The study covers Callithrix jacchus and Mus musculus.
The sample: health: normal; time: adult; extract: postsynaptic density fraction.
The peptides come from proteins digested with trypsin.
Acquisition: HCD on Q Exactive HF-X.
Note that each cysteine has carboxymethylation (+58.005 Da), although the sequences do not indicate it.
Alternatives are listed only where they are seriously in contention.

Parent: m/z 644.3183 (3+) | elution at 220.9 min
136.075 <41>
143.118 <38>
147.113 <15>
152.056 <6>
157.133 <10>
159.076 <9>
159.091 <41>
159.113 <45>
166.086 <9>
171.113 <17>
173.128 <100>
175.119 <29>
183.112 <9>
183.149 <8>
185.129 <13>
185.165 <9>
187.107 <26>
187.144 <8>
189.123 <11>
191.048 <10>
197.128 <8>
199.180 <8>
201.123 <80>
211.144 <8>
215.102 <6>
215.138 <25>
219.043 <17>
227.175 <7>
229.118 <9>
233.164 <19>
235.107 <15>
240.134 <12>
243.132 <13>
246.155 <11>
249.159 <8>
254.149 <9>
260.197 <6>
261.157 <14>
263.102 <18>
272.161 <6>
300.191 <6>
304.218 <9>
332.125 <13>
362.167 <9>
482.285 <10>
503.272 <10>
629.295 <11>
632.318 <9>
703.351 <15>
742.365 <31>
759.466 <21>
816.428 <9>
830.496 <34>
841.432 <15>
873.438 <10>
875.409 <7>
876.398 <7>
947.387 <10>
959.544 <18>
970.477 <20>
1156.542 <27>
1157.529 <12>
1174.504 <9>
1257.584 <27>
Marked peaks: 147.113 -> y1, 159.091 -> immonium W, 159.113 -> a2, 187.107 -> b2, 261.157 -> y2, 300.191 -> b3, 947.387 -> y8, 1174.504 -> y10
First choice: SVLSALWNLSAHCTENK, 90%
Mods: only the fixed ones
Chemical formula: C83H131N23O28S
Theoretical neutral mass: 1929.9255 Da
Share of listed intensity explained: 15%
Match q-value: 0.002
Measured neutral mass: 1929.933 Da